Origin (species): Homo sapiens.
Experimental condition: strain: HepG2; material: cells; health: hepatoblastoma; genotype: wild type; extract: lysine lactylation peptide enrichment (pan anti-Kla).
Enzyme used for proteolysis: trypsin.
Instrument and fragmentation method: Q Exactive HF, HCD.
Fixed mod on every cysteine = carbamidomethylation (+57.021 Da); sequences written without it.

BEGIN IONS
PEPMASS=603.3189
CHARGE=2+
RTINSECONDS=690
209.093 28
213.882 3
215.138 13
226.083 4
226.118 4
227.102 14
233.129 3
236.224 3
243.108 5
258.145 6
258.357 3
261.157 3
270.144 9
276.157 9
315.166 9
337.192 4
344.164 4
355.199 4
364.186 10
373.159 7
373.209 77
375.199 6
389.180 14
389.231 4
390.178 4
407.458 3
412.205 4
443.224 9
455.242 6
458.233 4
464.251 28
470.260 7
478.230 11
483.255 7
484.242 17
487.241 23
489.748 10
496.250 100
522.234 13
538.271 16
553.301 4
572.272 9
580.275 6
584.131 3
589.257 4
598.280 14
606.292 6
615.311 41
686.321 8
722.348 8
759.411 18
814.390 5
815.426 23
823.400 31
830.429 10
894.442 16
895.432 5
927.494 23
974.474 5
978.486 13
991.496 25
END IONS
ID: LTPATK[Lactyl]M[Oxidation]NNK, probability 75% / other, probability 25%
Peak assignments: y2 at 261.157, y3 at 375.199, y4 at 522.234, y5 at 722.348, y6 at 823.400, y6++ at 412.205, y7 at 894.442, y8 at 991.496, y8++ at 496.250, b2 at 215.138, y8-CH4SO at 927.494, y8-NH3 at 974.474, y8-CH4SO++ at 464.251, y8-H2O++ at 487.241, b7-NH3 at 814.390, TPA internal at 270.144, ATK[Lactyl]-H2O internal at 355.199, ATK[Lactyl] internal at 373.209, PATK[Lactyl] internal at 470.260